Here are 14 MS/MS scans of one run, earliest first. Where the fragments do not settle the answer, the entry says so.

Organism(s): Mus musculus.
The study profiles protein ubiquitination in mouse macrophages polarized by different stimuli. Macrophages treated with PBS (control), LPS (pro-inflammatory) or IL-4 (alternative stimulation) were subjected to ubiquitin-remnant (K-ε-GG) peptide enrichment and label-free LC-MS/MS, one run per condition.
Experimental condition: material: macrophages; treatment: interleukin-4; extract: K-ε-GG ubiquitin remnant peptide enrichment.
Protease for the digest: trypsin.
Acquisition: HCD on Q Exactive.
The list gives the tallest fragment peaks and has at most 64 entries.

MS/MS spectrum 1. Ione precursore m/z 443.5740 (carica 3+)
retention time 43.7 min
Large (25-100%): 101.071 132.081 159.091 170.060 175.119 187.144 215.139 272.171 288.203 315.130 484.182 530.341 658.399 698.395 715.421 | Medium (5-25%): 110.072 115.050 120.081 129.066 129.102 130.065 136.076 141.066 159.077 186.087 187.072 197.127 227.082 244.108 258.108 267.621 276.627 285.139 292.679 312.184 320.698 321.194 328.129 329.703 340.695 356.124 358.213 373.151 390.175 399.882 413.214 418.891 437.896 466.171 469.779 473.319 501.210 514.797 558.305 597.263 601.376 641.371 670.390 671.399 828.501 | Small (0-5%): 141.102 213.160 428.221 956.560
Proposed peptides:
1) WGEQIGQK[GG]IR (prob. 99%)
Monoisotopic mass: 1327.6997 Da
Backbone bonds with an ion: 8 of 9
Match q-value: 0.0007
Source protein: V-type proton ATPase subunit a (Tcirg1, Q91W06)
Protein's organism: Mus musculus
Matched peaks: y(5) = 715.42, immonium W = 159.09, y(3) = 530.34, b(4)-NH3 = 484.18, y(4) = 658.40, y(2) = 288.20, immonium Q = 101.07, y(1) = 175.12, internal GEQ = 315.13, y(5)-NH3 = 698.40, b(4) = 501.21, b(3) = 373.15, y(6) = 828.50, y(4)-NH3 = 641.37, parent-NH3 3+ = 437.90, internal GE = 187.07, internal GE-CO = 159.08, internal GQ = 186.09, internal EQ = 258.11, b(2) = 244.11, y(4) 2+ = 329.70, y(4)-NH3 2+ = 321.19, b(5)-NH3 = 597.26, y(5) 2+ = 358.21, y(7) = 956.56

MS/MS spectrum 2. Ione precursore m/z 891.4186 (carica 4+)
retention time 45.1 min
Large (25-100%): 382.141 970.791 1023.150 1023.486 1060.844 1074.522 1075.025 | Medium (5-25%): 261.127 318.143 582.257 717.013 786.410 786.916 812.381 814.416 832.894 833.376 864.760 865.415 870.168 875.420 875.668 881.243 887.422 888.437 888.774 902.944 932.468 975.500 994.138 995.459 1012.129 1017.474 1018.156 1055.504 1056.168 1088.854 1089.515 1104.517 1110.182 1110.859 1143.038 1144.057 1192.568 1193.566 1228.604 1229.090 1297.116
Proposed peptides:
1) SFM[Oxidation]ISADMAHAVHPNYSDKHEENHRPLFHK picked at isotope +1 (prob. 85%)
Monoisotopic mass: 3560.6466 Da
Backbone bonds with an ion: 9 of 29
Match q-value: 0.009
Matched peaks: y(26) 3+ isotope = 1023.49, y(26) 3+ = 1023.15, b(3) = 382.14, y(17) 2+ isotope = 1075.03, y(17) 2+ = 1074.52, y(27) 3+ = 1060.84, y(18) 2+ = 1143.04, y(16)-NH3 2+ = 1017.47, y(25) 3+ = 994.14, y(12) 2+ isotope = 786.92, y(22) 3+ isotope = 888.77, y(12) 2+ = 786.41, y(21) 3+ = 864.76, b(3)-CH4SO = 318.14, y(22) 3+ = 888.44, b(5) = 582.26, y(19) 2+ = 1192.57

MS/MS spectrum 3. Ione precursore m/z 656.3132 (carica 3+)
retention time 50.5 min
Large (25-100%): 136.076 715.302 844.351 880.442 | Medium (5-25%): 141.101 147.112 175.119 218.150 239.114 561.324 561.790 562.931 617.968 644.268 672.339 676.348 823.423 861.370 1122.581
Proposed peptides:
1) HTFEEAEK[GG]GFDETLAK picked at isotope +1 (prob. 99%)
Monoisotopic mass: 1964.9116 Da
Backbone bonds with an ion: 10 of 15
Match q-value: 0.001
Source protein: Serine/threonine-protein kinase mTOR (Mtor, Q9JLN9)
Protein's organism: Mus musculus
Matched peaks: y(8) = 880.44, b(7) = 844.35, b(6) = 715.30, b(2) = 239.11, y(7) = 823.42, y(9) 2+ = 561.79, y(6) = 676.35, b(5) = 644.27, y(9) = 1122.58, y(5) = 561.32, y(2) = 218.15, y(1) = 147.11

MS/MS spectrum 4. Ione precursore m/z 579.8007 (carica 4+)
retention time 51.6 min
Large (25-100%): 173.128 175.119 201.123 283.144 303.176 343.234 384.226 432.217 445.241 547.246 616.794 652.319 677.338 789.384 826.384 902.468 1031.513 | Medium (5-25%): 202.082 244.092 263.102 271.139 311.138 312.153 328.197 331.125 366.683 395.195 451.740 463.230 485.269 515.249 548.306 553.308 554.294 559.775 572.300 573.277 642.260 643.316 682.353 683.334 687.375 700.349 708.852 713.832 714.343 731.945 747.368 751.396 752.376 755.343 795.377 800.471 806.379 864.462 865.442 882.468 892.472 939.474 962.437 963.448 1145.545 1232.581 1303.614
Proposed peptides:
1) QSLK[GG]ELSLASNELK[GG]DEGAR (prob. 90%)
Monoisotopic mass: 2315.1717 Da
Backbone bonds with an ion: 13 of 18
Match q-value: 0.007
Source protein: Ribonuclease inhibitor (Rnh1, Q91VI7)
Protein's organism: Mus musculus
Matched peaks: y(6) = 789.38, y(5) = 547.25, y(11) 2+ = 652.32, internal SL-CO = 173.13, y(4) = 432.22, y(7) = 902.47, y(3) = 303.18, y(10) 2+ = 616.79, internal SL = 201.12, y(1) = 175.12, y(8) = 1031.51, b(5)-NH3 = 683.33, y(10) = 1232.58, y(13) 2+ = 752.38, y(12) 2+ = 708.85, y(6) 2+ = 395.20, b(5)-H2O = 682.35, internal LK[GG]E = 485.27, b(5) = 700.35, y(11) = 1303.61, internal SNE = 331.13, b(7)-H2O = 882.47, y(9) 2+ = 573.28, b(4)-NH3 = 554.29, y(11)-H2O 2+ = 643.32, y(9) = 1145.55, internal NE = 244.09, y(7) 2+ = 451.74, b(3)-NH3 = 312.15, internal SLK[GG]E = 572.30, internal SN = 202.08, b(4)-H2O = 553.31

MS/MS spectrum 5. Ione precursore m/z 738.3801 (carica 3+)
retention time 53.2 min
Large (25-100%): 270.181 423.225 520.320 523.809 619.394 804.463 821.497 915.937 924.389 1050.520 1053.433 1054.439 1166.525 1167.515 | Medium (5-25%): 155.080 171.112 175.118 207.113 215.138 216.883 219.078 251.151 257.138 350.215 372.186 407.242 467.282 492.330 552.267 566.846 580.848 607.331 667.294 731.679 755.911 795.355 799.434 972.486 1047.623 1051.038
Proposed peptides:
1) LGVLHVGQK[GG]LEEQDEFEK picked at isotope +1 (prob. 99%)
Monoisotopic mass: 2211.1172 Da
Backbone bonds with an ion: 12 of 17
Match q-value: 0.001
Source protein: Phosphatidylinositol-3-phosphatase SAC1 (Sacm1l, Q9EP69)
Protein's organism: Mus musculus
Matched peaks: y(8) isotope = 1054.44, y(8) = 1053.43, y(7) = 924.39, b(3) = 270.18, b(6) = 619.39, b(8) = 804.46, y(9) = 1166.53, b(5) = 520.32, y(3) = 423.23, b(9) 2+ = 523.81, y(5) = 667.29, b(2) = 171.11, y(6) = 795.36, y(4) = 552.27, internal GVLH = 407.24, a(5) = 492.33, internal LH = 251.15

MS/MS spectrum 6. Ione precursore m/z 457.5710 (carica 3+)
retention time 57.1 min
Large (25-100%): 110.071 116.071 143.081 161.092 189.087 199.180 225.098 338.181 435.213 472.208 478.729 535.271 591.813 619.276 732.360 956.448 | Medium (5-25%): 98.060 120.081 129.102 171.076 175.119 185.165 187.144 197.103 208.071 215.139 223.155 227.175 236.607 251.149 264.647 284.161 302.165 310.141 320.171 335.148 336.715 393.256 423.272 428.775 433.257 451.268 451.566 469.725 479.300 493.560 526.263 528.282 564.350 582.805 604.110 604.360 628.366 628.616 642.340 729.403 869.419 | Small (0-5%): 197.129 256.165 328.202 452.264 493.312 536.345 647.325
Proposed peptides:
1) STLLSHIFHC[Carbamidomethyl]R (prob. 99%)
Monoisotopic mass: 1369.6925 Da
Backbone bonds with an ion: 10 of 10
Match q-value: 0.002
Source protein: GDH/6PGL endoplasmic bifunctional protein (H6pd, Q8CFX1)
Protein's organism: Mus musculus
Matched peaks: y(4) = 619.28, y(7) 2+ = 478.73, y(9) 2+ = 591.81, y(8) 2+ = 535.27, a(2) = 161.09, y(5) = 732.36, y(6) 2+ = 435.21, b(2) = 189.09, internal LSH = 338.18, internal SH = 225.10, immonium H = 110.07, y(3) = 472.21, internal LL-CO = 199.18, y(7) = 956.45, b(3)-H2O = 284.16, immonium F = 120.08, internal TL-CO = 187.14, y(2) = 335.15, y(1) = 175.12, b(2)-H2O = 171.08, internal LLSH = 451.27, y(6) = 869.42, internal HI-CO = 223.16, internal HI = 251.15, internal LSH-H2O = 320.17, y(8)-H2O 2+ = 526.26, internal SH-CO = 197.10, y(10) 2+ = 642.34, internal LL = 227.18, internal TL = 215.14, y(7)-H2O 2+ = 469.73, y(9)-H2O 2+ = 582.81, y(4) 2+ = 310.14, y(3) 2+ = 236.61, parent-H2O 3+ = 451.57, internal TL-H2O = 197.13

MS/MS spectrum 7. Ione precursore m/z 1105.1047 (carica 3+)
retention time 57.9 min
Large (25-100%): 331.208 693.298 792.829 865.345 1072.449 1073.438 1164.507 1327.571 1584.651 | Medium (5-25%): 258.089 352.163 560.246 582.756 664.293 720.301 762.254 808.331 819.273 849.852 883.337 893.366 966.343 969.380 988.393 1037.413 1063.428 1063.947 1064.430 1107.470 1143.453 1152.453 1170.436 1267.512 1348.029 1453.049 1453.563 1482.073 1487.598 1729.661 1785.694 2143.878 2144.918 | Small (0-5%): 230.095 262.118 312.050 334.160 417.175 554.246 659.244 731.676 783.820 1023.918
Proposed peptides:
1) GFFGPDC[Carbamidomethyl]TQC[Carbamidomethyl]PGGFSNPC[Carbamidomethyl]YGK[GG]GN[Deamidated]C[Carbamidomethyl]SDGVR (prob. 55%)
Matched peaks: y(13) 2+ = 792.83, y(19) 2+ = 1072.45, y(13) = 1584.65, y(8) = 865.35, y(10) = 1164.51, y(3) = 331.21, y(11) = 1327.57, y(6) = 693.30, y(20) 2+ = 1152.45, y(9) = 1107.47, b(10) = 1170.44, internal PDC[Carbamidomethyl]TQC[Carbamidomethyl] = 762.25, y(10) 2+ = 582.76, y(12) = 1487.60, y(19) = 2143.88, y(11) 2+ = 664.29, internal C[Carbamidomethyl]P = 258.09, internal PGGFSN = 560.25, y(19)-NH3 2+ = 1063.95, y(7) = 808.33, b(16) = 1729.66, y(15) 2+ = 893.37, b(3) = 352.16, y(19)-H2O 2+ = 1063.43, y(20)-H2O 2+ = 1143.45, y(14) 2+ = 849.85, y(9) 2+ = 554.25, internal FGPD = 417.18, y(18) 2+ = 1023.92, internal C[Carbamidomethyl]P-CO = 230.10, y(13)-H2O 2+ = 783.82, internal GGF = 262.12, b(3)-H2O = 334.16

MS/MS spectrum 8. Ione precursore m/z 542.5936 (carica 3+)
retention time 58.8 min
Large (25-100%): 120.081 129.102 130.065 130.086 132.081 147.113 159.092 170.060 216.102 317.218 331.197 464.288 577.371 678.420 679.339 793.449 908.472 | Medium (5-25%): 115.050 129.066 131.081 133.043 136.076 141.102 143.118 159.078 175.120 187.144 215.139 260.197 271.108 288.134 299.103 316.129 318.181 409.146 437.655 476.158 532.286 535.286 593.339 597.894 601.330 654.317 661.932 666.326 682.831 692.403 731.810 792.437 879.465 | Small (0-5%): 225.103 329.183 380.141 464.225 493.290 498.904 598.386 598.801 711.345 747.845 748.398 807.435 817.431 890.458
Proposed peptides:
1) WEC[Carbamidomethyl]K[GG]N[Deamidated]DTLFGIK (prob. 90%)
Monoisotopic mass: 1624.7555 Da
Backbone bonds with an ion: 10 of 11
Source protein: Macrophage mannose receptor 1 (Mrc1, Q61830)
Protein's organism: Mus musculus
Matched peaks: immonium W = 159.09, y(4) = 464.29, immonium F = 120.08, y(1) = 147.11, y(8) = 908.47, y(3) = 317.22, y(1)-H2O = 129.10, y(5) = 577.37, y(1)-NH3 = 130.09, y(6) = 678.42, y(6)-NH3 2+ = 331.20, y(7) = 793.45, y(2) = 260.20, a(2) = 288.13, b(2) = 316.13, internal TL-CO = 187.14, internal LFG = 318.18, immonium C(cam) = 133.04, b(3) = 476.16, internal TL = 215.14, y(11)-H2O 2+ = 711.35, y(8)-H2O = 890.46

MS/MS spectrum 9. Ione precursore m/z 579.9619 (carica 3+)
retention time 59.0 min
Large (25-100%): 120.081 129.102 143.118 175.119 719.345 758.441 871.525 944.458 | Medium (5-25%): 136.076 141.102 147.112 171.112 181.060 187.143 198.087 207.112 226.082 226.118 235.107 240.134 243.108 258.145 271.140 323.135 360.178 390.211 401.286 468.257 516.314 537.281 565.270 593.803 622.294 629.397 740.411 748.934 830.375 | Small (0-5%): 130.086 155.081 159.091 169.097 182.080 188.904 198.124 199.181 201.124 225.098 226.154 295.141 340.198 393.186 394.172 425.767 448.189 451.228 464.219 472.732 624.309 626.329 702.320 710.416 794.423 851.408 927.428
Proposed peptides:
1) GLSFFK[GG]PQPGNFER (prob. 99%)
Monoisotopic mass: 1736.8635 Da
Backbone bonds with an ion: 9 of 13
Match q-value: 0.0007
Source protein: Sorting and assembly machinery component 50 homolog (Samm50, Q8BGH2)
Protein's organism: Mus musculus
Matched peaks: y(6) = 719.35, y(8) = 944.46, a(2) = 143.12, immonium F = 120.08, y(1) = 175.12, y(6) 2+ = 360.18, b(2) = 171.11, internal SF-CO = 207.11, y(5) = 622.29, internal SF = 235.11, internal FK[GG] = 390.21, y(3) 2+ = 226.12, y(4) = 565.27, b(3) = 258.15, internal K[GG]PQ = 468.26, internal FFK[GG] = 537.28, y(9) 2+ = 593.80, y(7)-NH3 = 830.38, b(3)-H2O = 240.13, y(8)-NH3 = 927.43, y(3) = 451.23, internal FF = 295.14, b(6) = 794.42, y(8) 2+ = 472.73, y(6)-NH3 = 702.32, internal SFFK[GG] = 624.31, y(8)-NH3 2+ = 464.22, internal K[GG]P = 340.20, internal LS = 201.12, internal PG = 155.08

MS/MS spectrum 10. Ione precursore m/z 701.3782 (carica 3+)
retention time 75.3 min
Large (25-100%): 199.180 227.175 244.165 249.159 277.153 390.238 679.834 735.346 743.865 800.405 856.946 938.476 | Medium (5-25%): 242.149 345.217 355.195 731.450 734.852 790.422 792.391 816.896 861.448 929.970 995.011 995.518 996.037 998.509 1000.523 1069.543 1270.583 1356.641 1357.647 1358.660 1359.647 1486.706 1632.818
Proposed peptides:
1) ILYLIQAW[Dioxidation]AHAFRNEPK (prob. 90%)
Monoisotopic mass: 2101.1109 Da
Backbone bonds with an ion: 11 of 16
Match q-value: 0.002
Source protein: Hepatocyte growth factor-regulated tyrosine kinase substrate (Hgs, Q99LI8)
Protein's organism: Mus musculus
Matched peaks: y(15) 2+ = 938.48, y(13) 2+ = 800.41, a(2) = 199.18, b(2) = 227.18, y(14) 2+ = 856.95, b(3) = 390.24, y(2) = 244.17, y(12)-NH3 2+ = 735.35, internal LY-CO = 249.16, y(12) 2+ = 743.87, internal LY = 277.15, y(11) 2+ = 679.83, y(7) = 861.45, y(11) = 1358.66, b(15) 2+ = 929.97, y(8) = 998.51, y(16) 2+ isotope = 995.52, y(12)-H2O 2+ = 734.85, y(16) 2+ = 995.01, y(12) = 1486.71, y(6) = 790.42, y(10)-NH3 = 1270.58, internal IQ = 242.15, y(9) = 1069.54, y(3)-H2O = 355.20

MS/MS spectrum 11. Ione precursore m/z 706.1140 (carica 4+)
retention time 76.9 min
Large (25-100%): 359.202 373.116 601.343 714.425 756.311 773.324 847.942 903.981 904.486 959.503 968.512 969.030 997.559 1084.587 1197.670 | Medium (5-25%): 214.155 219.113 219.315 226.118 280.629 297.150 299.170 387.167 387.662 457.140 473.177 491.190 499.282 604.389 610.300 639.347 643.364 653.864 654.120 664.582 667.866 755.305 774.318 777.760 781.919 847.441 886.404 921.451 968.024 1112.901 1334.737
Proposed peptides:
1) QNM[Oxidation]TPQGLQIMVEHLSPWIK[GG]SPR picked at isotope +1 (prob. 99%)
Monoisotopic mass: 2819.4211 Da
Backbone bonds with an ion: 13 of 22
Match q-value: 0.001
Source protein: Maestro heat-like repeat-containing protein family member 1 (Mroh1, E0CZ22)
Protein's organism: Mus musculus
Matched peaks: y(7) = 997.56, y(4) = 601.34, y(8) = 1084.59, y(13) 2+ isotope = 847.94, y(15)-NH3 2+ = 959.50, y(14) 2+ isotope = 904.49, b(7) = 773.32, y(5) = 714.43, y(14) 2+ = 903.98, b(7)-H2O isotope = 756.31, y(3) = 359.20, y(9) = 1197.67, b(3)-NH3 = 373.12, y(10) 2+ = 667.87, internal PQ = 226.12, y(13) 2+ = 847.44, y(12) 2+ = 781.92, b(4) = 491.19, b(4)-H2O = 473.18, y(10) = 1334.74, b(8) = 886.40, y(7) 2+ = 499.28, y(15) 2+ = 968.02, b(7)-H2O = 755.31, internal QGL = 299.17

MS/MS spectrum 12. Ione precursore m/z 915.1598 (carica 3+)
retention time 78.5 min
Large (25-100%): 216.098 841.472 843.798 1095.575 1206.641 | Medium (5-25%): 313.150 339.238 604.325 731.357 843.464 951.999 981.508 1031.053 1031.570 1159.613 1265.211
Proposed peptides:
1) TNPLKETLQNVWIHLDGPGVMRPK (prob. 90%)
Monoisotopic mass: 2742.4639 Da
Backbone bonds with an ion: 7 of 23
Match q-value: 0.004
Source protein: Coagulation factor XIII A chain (F13a1, Q8BH61)
Protein's organism: Mus musculus
Matched peaks: y(8) = 841.47, b(2) = 216.10, y(11) = 1206.64, y(19) 2+ = 1095.58, b(16) 2+ = 952.00, internal PLK = 339.24, y(18) 2+ = 1031.05, y(22) 3+ = 843.46, b(3) = 313.15, y(20) 2+ = 1159.61

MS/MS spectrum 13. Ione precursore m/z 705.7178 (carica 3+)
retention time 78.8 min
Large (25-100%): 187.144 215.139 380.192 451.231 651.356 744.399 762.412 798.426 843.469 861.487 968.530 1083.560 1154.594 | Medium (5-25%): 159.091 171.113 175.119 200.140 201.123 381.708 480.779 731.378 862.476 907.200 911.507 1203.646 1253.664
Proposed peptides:
1) ELHAPLTVVADGLFSK[GG]FR picked at isotope +1 (prob. 99%)
Monoisotopic mass: 2113.1320 Da
Backbone bonds with an ion: 11 of 17
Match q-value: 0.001
Source protein: Squalene monooxygenase (Sqle, P52019)
Protein's organism: Mus musculus
Matched peaks: y(5) = 798.43, y(4) = 651.36, b(8) = 861.49, y(9) = 1154.59, y(8) = 1083.56, y(7) = 968.53, b(7)-H2O = 744.40, b(8)-H2O = 843.47, b(7) = 762.41, b(4) = 451.23, a(2) = 215.14, b(3) = 380.19, y(6) = 911.51, b(12) = 1203.65, y(1) = 175.12, b(9) 2+ = 480.78, y(10) = 1253.66, internal VA = 171.11, b(7) 2+ = 381.71, internal TV = 201.12

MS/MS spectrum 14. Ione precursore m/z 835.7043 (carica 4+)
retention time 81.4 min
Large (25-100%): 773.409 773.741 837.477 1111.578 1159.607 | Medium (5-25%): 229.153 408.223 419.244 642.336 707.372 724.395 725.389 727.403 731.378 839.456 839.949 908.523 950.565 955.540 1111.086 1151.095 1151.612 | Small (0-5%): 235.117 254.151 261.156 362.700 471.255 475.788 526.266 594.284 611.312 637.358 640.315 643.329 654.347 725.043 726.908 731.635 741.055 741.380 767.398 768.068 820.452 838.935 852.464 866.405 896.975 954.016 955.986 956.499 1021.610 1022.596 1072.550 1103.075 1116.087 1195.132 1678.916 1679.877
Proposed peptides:
1) GPVTNAAIILAPPSMLNPEFRPSLPLPHFNK picked at isotope +1 (prob. 85%)
Monoisotopic mass: 3337.8009 Da
Backbone bonds with an ion: 14 of 30
Source protein: WD repeat-containing protein 18 (Wdr18, Q4VBE8)
Protein's organism: Mus musculus
Matched peaks: y(20) 3+ isotope = 773.74, y(20) 3+ = 773.41, y(20) 2+ = 1159.61, y(19) 2+ isotope = 1111.58, b(9) = 837.48, b(8) = 724.40, y(19) 2+ = 1111.09, y(5) = 642.34, y(14) 2+ = 839.95, y(3) = 408.22, b(10) = 950.57, b(8)-NH3 = 707.37, y(20)-NH3 2+ = 1151.10, y(7) = 852.46, y(15) 2+ = 896.98, b(11) = 1021.61, y(14) = 1678.92, b(9)-NH3 = 820.45, y(2) = 261.16, internal PPSML = 526.27, internal PPSMLN = 640.32, b(7)-NH3 = 594.28, y(21) 2+ = 1195.13, b(7) = 611.31, y(19) 3+ = 741.06, y(12) 2+ = 726.91, internal PH = 235.12, b(3) = 254.15